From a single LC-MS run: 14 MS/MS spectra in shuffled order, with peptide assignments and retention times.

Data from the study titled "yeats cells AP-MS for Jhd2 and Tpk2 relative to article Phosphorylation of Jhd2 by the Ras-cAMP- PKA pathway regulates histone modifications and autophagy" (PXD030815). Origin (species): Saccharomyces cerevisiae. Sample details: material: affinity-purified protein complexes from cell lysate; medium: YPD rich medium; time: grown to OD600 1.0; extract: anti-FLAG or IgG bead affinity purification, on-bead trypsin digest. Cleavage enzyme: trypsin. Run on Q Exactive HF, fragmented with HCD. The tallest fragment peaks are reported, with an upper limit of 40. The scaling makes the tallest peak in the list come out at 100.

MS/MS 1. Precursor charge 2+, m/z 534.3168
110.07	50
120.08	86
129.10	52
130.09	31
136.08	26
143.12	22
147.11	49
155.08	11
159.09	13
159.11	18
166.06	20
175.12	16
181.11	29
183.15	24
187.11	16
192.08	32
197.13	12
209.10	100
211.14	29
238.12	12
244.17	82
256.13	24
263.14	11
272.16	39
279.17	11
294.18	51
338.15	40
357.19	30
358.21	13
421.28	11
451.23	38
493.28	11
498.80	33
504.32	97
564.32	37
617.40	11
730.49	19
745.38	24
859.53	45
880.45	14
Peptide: AHELIPLFK
Estimated confidence: near certain
Competing matches: n/a
Marked peaks:
110.07	50	immonium H
120.08	86	immonium F
129.10	52	y(1)-18
130.09	31	y(1)-17
136.08	26	?
143.12	22	?
147.11	49	y(1)
155.08	11	?
159.09	13	?
159.11	18	?
166.06	20	?
175.12	16	?
181.11	29	a(2)
183.15	24	IP-28 internal
187.11	16	?
192.08	32	?
197.13	12	?
209.10	100	b(2)
211.14	29	IP internal
238.12	12	?
244.17	82	?
256.13	24	?
263.14	11	?
272.16	39	?
279.17	11	?
294.18	51	y(2)
338.15	40	b(3)
357.19	30	?
358.21	13	PLF internal
421.28	11	?
451.23	38	b(4)
493.28	11	HELI internal
498.80	33	y(8)^2
504.32	97	y(4)
564.32	37	b(5)
617.40	11	y(5)
730.49	19	y(6)
745.38	24	?
859.53	45	y(7)
880.45	14	?
Elution time: 24.7 minutes

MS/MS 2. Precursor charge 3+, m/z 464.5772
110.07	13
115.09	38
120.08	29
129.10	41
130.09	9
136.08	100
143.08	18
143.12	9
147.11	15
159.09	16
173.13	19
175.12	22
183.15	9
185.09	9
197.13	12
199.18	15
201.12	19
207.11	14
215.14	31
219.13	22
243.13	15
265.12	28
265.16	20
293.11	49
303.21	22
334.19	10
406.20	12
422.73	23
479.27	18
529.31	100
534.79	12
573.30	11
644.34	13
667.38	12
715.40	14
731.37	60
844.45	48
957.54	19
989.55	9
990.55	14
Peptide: AAYEILSDPEKR
Estimated confidence: near certain
Competing matches: n/a
Marked peaks:
110.07	13	?
115.09	38	a(2)
120.08	29	?
129.10	41	?
130.09	9	?
136.08	100	immonium Y
143.08	18	b(2)
143.12	9	?
147.11	15	?
159.09	16	?
173.13	19	LS-28 internal
175.12	22	y(1)
183.15	9	?
185.09	9	?
197.13	12	?
199.18	15	?
201.12	19	LS internal
207.11	14	?
215.14	31	EI-28 internal
219.13	22	?
243.13	15	EI internal
265.12	28	YE-28 internal
265.16	20	y(4)^2
293.11	49	YE internal
303.21	22	y(2)
334.19	10	?
406.20	12	YEI internal
422.73	23	y(7)^2
479.27	18	y(8)^2
529.31	100	y(4)
534.79	12	y(9)-18^2
573.30	11	?
644.34	13	y(5)
667.38	12	?
715.40	14	?
731.37	60	y(6)
844.45	48	y(7)
957.54	19	y(8)
989.55	9	?
990.55	14	?
Elution time: 15.3 minutes

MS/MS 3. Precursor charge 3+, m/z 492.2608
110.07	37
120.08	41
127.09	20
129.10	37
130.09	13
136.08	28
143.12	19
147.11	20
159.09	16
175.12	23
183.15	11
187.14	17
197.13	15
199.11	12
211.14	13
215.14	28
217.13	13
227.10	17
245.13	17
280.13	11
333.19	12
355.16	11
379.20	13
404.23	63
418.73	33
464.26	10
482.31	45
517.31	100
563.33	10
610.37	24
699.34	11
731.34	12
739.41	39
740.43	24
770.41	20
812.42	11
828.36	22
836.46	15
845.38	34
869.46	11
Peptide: KVEEMNNIIAASR
Estimated confidence: near certain
Competing matches: n/a
Marked peaks:
110.07	37	?
120.08	41	?
127.09	20	?
129.10	37	?
130.09	13	?
136.08	28	?
143.12	19	?
147.11	20	?
159.09	16	?
175.12	23	y(1)
183.15	11	?
187.14	17	?
197.13	15	?
199.11	12	?
211.14	13	b(2)-17
215.14	28	?
217.13	13	?
227.10	17	?
245.13	17	y(2)-17
280.13	11	?
333.19	12	y(3)
355.16	11	?
379.20	13	?
404.23	63	y(4)
418.73	33	?
464.26	10	?
482.31	45	?
517.31	100	y(5)
563.33	10	?
610.37	24	?
699.34	11	?
731.34	12	b(6)
739.41	39	?
740.43	24	?
770.41	20	?
812.42	11	?
828.36	22	b(7)-17
836.46	15	?
845.38	34	b(7)
869.46	11	?
Elution time: 14.4 minutes

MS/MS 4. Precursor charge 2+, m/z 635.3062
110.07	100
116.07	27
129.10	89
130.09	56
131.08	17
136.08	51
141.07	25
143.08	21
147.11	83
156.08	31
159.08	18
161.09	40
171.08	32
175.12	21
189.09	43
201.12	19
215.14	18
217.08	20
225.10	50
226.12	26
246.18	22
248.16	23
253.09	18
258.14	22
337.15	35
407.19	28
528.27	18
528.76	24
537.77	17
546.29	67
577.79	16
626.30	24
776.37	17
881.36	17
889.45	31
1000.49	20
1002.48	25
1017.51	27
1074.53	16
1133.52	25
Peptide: N(+0.98)HQLEEEIEK
Estimated confidence: very likely
Competing matches: n/a
Marked peaks:
110.07	100	immonium H
116.07	27	?
129.10	89	y(1)-18
130.09	56	y(1)-17
131.08	17	?
136.08	51	?
141.07	25	?
143.08	21	?
147.11	83	y(1)
156.08	31	?
159.08	18	?
161.09	40	?
171.08	32	?
175.12	21	?
189.09	43	?
201.12	19	?
215.14	18	?
217.08	20	?
225.10	50	a(2)
226.12	26	?
246.18	22	?
248.16	23	?
253.09	18	b(2)
258.14	22	y(2)-18
337.15	35	?
407.19	28	?
528.27	18	?
528.76	24	?
537.77	17	?
546.29	67	?
577.79	16	y(9)^2
626.30	24	precursor-18^2
776.37	17	y(6)
881.36	17	b(7)
889.45	31	y(7)
1000.49	20	y(8)-17
1002.48	25	?
1017.51	27	y(8)
1074.53	16	?
1133.52	25	?
Elution time: 12.2 minutes

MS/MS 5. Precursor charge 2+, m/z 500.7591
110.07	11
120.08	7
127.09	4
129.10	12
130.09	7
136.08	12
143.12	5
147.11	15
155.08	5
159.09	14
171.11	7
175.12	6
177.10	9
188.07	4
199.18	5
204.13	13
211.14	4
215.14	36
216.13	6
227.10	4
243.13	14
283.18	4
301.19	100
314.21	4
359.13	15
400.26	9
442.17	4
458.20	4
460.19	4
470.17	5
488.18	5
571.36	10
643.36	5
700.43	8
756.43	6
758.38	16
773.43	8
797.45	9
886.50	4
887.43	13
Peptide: IEDGWVPGK
Estimated confidence: near certain
Competing matches: n/a
Marked peaks:
110.07	11	?
120.08	7	?
127.09	4	PG-28 internal
129.10	12	y(1)-18
130.09	7	y(1)-17
136.08	12	?
143.12	5	?
147.11	15	y(1)
155.08	5	PG internal
159.09	14	immonium W
171.11	7	?
175.12	6	?
177.10	9	?
188.07	4	?
199.18	5	?
204.13	13	y(2)
211.14	4	?
215.14	36	a(2)
216.13	6	?
227.10	4	?
243.13	14	b(2)
283.18	4	y(3)-18
301.19	100	y(3)
314.21	4	?
359.13	15	DGW internal
400.26	9	y(4)
442.17	4	?
458.20	4	DGWV internal
460.19	4	?
470.17	5	?
488.18	5	EDGW internal
571.36	10	?
643.36	5	y(6)
700.43	8	?
756.43	6	?
758.38	16	y(7)
773.43	8	?
797.45	9	?
886.50	4	?
887.43	13	y(8)
Elution time: 16.8 minutes

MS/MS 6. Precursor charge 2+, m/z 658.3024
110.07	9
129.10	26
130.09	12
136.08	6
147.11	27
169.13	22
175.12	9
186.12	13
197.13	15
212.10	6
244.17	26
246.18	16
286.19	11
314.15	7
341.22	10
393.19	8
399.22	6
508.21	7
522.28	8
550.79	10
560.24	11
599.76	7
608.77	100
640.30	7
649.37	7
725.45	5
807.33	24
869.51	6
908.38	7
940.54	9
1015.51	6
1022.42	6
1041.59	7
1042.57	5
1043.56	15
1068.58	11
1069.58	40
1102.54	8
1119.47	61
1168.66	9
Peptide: VPPNTPSDDMSR
Estimated confidence: near certain
Competing matches: n/a
Marked peaks:
110.07	9	?
129.10	26	?
130.09	12	?
136.08	6	?
147.11	27	?
169.13	22	a(2)
175.12	9	y(1)
186.12	13	?
197.13	15	b(2)
212.10	6	PN internal
244.17	26	?
246.18	16	?
286.19	11	?
314.15	7	?
341.22	10	?
393.19	8	y(3)
399.22	6	?
508.21	7	?
522.28	8	?
550.79	10	?
560.24	11	y(10)^2
599.76	7	y(11)-18^2
608.77	100	y(11)^2
640.30	7	?
649.37	7	?
725.45	5	?
807.33	24	y(7)
869.51	6	?
908.38	7	y(8)
940.54	9	?
1015.51	6	?
1022.42	6	y(9)
1041.59	7	?
1042.57	5	?
1043.56	15	?
1068.58	11	?
1069.58	40	?
1102.54	8	?
1119.47	61	y(10)
1168.66	9	?
Elution time: 8.0 minutes

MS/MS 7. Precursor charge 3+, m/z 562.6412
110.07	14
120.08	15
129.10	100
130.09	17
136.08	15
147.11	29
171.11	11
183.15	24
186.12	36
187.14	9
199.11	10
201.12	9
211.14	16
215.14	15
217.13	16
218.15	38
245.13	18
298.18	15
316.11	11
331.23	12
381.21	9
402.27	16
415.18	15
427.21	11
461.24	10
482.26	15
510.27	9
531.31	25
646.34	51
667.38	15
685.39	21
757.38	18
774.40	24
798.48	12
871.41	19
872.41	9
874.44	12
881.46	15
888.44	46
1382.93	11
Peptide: GKPLSTTLNQDEAIAK
Estimated confidence: near certain
Competing matches: n/a
Marked peaks:
110.07	14	?
120.08	15	?
129.10	100	y(1)-18
130.09	17	y(1)-17
136.08	15	?
147.11	29	y(1)
171.11	11	?
183.15	24	PL-28 internal
186.12	36	b(2)
187.14	9	TL-28 internal
199.11	10	?
201.12	9	y(2)-17
211.14	16	PL internal
215.14	15	TL internal
217.13	16	?
218.15	38	y(2)
245.13	18	?
298.18	15	PLS internal
316.11	11	DEA internal
331.23	12	y(3)
381.21	9	?
402.27	16	y(4)
415.18	15	?
427.21	11	?
461.24	10	?
482.26	15	?
510.27	9	?
531.31	25	y(5)
646.34	51	y(6)
667.38	15	b(7)-18
685.39	21	b(7)
757.38	18	y(7)-17
774.40	24	y(7)
798.48	12	b(8)
871.41	19	y(8)-17
872.41	9	?
874.44	12	?
881.46	15	?
888.44	46	y(8)
1382.93	11	?
Elution time: 12.7 minutes

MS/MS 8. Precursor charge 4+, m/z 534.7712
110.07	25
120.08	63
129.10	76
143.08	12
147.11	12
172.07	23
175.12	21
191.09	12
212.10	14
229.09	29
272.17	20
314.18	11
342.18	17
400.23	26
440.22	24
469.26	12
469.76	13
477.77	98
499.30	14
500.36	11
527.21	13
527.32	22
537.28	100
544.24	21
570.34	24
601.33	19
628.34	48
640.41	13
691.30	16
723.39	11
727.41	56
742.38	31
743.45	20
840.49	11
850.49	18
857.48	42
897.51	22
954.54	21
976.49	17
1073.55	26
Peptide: KDGNEFMLKPPHGDGLPQR
Estimated confidence: near certain
Competing matches: n/a
Marked peaks:
110.07	25	immonium H
120.08	63	immonium F
129.10	76	?
143.08	12	?
147.11	12	?
172.07	23	GN internal
175.12	21	y(1)
191.09	12	?
212.10	14	?
229.09	29	?
272.17	20	?
314.18	11	?
342.18	17	?
400.23	26	y(3)
440.22	24	y(8)^2
469.26	12	?
469.76	13	?
477.77	98	?
499.30	14	?
500.36	11	?
527.21	13	b(5)-17
527.32	22	?
537.28	100	y(10)^2
544.24	21	b(5)
570.34	24	y(5)
601.33	19	y(11)^2
628.34	48	?
640.41	13	?
691.30	16	b(6)
723.39	11	y(13)^2
727.41	56	?
742.38	31	y(7)
743.45	20	?
840.49	11	?
850.49	18	?
857.48	42	?
897.51	22	?
954.54	21	?
976.49	17	y(9)
1073.55	26	y(10)
Elution time: 15.7 minutes

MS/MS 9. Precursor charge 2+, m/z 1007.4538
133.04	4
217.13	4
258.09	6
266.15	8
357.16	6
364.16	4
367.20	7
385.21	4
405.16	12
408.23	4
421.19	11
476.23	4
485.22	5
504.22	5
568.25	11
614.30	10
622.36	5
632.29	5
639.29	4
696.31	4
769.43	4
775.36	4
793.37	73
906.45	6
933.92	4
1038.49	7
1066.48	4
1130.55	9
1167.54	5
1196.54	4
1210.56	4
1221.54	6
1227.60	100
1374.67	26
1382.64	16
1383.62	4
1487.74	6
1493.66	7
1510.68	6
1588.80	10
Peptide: FPC(+57.02)VQGGTTC(+57.02)IPGAFGC(+57.02)GK
Estimated confidence: near certain
Competing matches: n/a
Marked peaks:
133.04	4	immonium C(cam)
217.13	4	a(2)
258.09	6	PC(+57.02) internal
266.15	8	?
357.16	6	PC(+57.02)V internal
364.16	4	y(3)
367.20	7	?
385.21	4	?
405.16	12	b(3)
408.23	4	?
421.19	11	y(4)
476.23	4	?
485.22	5	PC(+57.02)VQ internal
504.22	5	?
568.25	11	y(5)
614.30	10	?
622.36	5	?
632.29	5	b(5)
639.29	4	y(6)
696.31	4	y(7)
769.43	4	?
775.36	4	?
793.37	73	y(8)
906.45	6	y(9)
933.92	4	y(18)^2
1038.49	7	?
1066.48	4	y(10)
1130.55	9	?
1167.54	5	y(11)
1196.54	4	?
1210.56	4	?
1221.54	6	b(11)
1227.60	100	?
1374.67	26	?
1382.64	16	?
1383.62	4	?
1487.74	6	?
1493.66	7	y(15)-17
1510.68	6	y(15)
1588.80	10	?
Elution time: 32.2 minutes

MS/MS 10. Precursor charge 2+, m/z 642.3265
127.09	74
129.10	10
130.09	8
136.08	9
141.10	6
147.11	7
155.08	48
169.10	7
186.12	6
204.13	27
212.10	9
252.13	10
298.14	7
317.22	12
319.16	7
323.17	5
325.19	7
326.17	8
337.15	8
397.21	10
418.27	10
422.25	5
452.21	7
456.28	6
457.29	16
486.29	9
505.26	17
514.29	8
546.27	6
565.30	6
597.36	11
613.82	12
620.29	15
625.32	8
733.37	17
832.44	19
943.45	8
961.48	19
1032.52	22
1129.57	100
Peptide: GPPAEVIDSVGDK
Estimated confidence: very likely
Competing matches: n/a
Marked peaks:
127.09	74	a(2)
129.10	10	y(1)-18
130.09	8	y(1)-17
136.08	9	?
141.10	6	PA-28 internal
147.11	7	y(1)
155.08	48	b(2)
169.10	7	PA internal
186.12	6	?
204.13	27	?
212.10	9	?
252.13	10	b(3)
298.14	7	PAE internal
317.22	12	?
319.16	7	y(3)
323.17	5	b(4)
325.19	7	?
326.17	8	?
337.15	8	?
397.21	10	PAEV internal
418.27	10	?
422.25	5	?
452.21	7	b(5)
456.28	6	?
457.29	16	?
486.29	9	?
505.26	17	y(5)
514.29	8	?
546.27	6	?
565.30	6	y(11)^2
597.36	11	?
613.82	12	y(12)^2
620.29	15	y(6)
625.32	8	PAEVID internal
733.37	17	y(7)
832.44	19	y(8)
943.45	8	?
961.48	19	y(9)
1032.52	22	y(10)
1129.57	100	y(11)
Elution time: 16.7 minutes

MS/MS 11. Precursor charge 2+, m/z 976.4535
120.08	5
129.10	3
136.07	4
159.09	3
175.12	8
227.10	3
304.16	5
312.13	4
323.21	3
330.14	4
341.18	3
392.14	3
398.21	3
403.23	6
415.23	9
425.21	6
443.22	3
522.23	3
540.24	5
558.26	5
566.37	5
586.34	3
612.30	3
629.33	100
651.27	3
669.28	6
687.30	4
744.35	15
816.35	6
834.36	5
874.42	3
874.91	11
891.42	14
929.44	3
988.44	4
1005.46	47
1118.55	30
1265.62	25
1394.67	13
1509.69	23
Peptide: AGGSGLDEFINFDPEVER
Estimated confidence: near certain
Competing matches: n/a
Marked peaks:
120.08	5	immonium F
129.10	3	?
136.07	4	?
159.09	3	?
175.12	8	y(1)
227.10	3	PE internal
304.16	5	y(2)
312.13	4	b(5)-18
323.21	3	?
330.14	4	b(5)
341.18	3	?
392.14	3	DEF internal
398.21	3	?
403.23	6	y(3)
415.23	9	a(6)
425.21	6	b(6)-18
443.22	3	b(6)
522.23	3	?
540.24	5	b(7)-18
558.26	5	b(7)
566.37	5	?
586.34	3	?
612.30	3	y(5)-17
629.33	100	y(5)
651.27	3	?
669.28	6	b(8)-18
687.30	4	b(8)
744.35	15	y(6)
816.35	6	b(9)-18
834.36	5	b(9)
874.42	3	?
874.91	11	y(15)-18^2
891.42	14	y(7)
929.44	3	b(10)-18
988.44	4	y(8)-17
1005.46	47	y(8)
1118.55	30	y(9)
1265.62	25	y(10)
1394.67	13	y(11)
1509.69	23	y(12)
Elution time: 49.5 minutes

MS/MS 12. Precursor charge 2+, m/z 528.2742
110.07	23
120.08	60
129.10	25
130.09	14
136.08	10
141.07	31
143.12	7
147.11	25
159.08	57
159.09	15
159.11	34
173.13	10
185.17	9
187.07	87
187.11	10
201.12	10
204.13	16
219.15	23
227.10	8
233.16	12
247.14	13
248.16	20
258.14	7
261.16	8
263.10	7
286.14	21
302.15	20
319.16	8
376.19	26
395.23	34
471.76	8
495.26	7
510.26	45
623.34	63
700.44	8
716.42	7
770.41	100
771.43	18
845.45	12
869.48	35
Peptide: GEVFIDFTK
Estimated confidence: near certain
Competing matches: n/a
Marked peaks:
110.07	23	?
120.08	60	immonium F
129.10	25	y(1)-18
130.09	14	y(1)-17
136.08	10	?
141.07	31	?
143.12	7	?
147.11	25	y(1)
159.08	57	a(2)
159.09	15	?
159.11	34	?
173.13	10	?
185.17	9	?
187.07	87	b(2)
187.11	10	?
201.12	10	?
204.13	16	?
219.15	23	VF-28 internal
227.10	8	?
233.16	12	FI-28 internal
247.14	13	VF internal
248.16	20	y(2)
258.14	7	a(3)
261.16	8	FI internal
263.10	7	DF internal
286.14	21	b(3)
302.15	20	?
319.16	8	?
376.19	26	EVF internal
395.23	34	y(3)
471.76	8	?
495.26	7	?
510.26	45	y(4)
623.34	63	y(5)
700.44	8	?
716.42	7	?
770.41	100	y(6)
771.43	18	?
845.45	12	?
869.48	35	y(7)
Elution time: 32.4 minutes

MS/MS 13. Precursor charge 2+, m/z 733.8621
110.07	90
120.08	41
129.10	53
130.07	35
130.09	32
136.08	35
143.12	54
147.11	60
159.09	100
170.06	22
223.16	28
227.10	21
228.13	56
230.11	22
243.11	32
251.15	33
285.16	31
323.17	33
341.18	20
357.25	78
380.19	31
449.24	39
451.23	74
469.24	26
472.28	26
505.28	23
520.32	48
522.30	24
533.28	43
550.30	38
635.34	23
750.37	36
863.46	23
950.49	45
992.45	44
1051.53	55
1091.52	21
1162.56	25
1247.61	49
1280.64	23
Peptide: WTQTSLDDYPIK
Estimated confidence: near certain
Competing matches: n/a
Marked peaks:
110.07	90	?
120.08	41	?
129.10	53	y(1)-18
130.07	35	?
130.09	32	y(1)-17
136.08	35	immonium Y
143.12	54	?
147.11	60	y(1)
159.09	100	immonium W
170.06	22	?
223.16	28	?
227.10	21	?
228.13	56	?
230.11	22	?
243.11	32	?
251.15	33	?
285.16	31	?
323.17	33	?
341.18	20	?
357.25	78	y(3)
380.19	31	?
449.24	39	?
451.23	74	?
469.24	26	?
472.28	26	?
505.28	23	?
520.32	48	y(4)
522.30	24	?
533.28	43	?
550.30	38	?
635.34	23	y(5)
750.37	36	y(6)
863.46	23	y(7)
950.49	45	y(8)
992.45	44	?
1051.53	55	y(9)
1091.52	21	?
1162.56	25	y(10)-17
1247.61	49	?
1280.64	23	y(11)
Elution time: 26.6 minutes

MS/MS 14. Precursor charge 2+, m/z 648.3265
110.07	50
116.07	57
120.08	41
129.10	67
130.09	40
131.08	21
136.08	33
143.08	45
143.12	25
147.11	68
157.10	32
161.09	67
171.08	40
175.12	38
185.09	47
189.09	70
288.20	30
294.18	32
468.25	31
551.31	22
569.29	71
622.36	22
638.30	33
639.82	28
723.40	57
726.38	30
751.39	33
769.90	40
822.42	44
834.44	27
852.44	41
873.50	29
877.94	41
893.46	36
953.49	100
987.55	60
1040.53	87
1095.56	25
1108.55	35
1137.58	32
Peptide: GTPSTETAASVFK
Estimated confidence: near certain
Competing matches: n/a
Marked peaks:
110.07	50	?
116.07	57	?
120.08	41	immonium F
129.10	67	y(1)-18
130.09	40	y(1)-17
131.08	21	a(2)
136.08	33	?
143.08	45	AA internal
143.12	25	?
147.11	68	y(1)
157.10	32	PS-28 internal
161.09	67	ST-28 internal
171.08	40	ST-18 internal
175.12	38	?
185.09	47	PS internal
189.09	70	ST internal
288.20	30	?
294.18	32	y(2)
468.25	31	y(9)-18^2
551.31	22	?
569.29	71	y(11)^2
622.36	22	?
638.30	33	?
639.82	28	?
723.40	57	y(7)
726.38	30	?
751.39	33	?
769.90	40	?
822.42	44	?
834.44	27	y(8)-18
852.44	41	y(8)
873.50	29	?
877.94	41	?
893.46	36	?
953.49	100	y(9)
987.55	60	?
1040.53	87	y(10)
1095.56	25	?
1108.55	35	?
1137.58	32	y(11)
Elution time: 16.3 minutes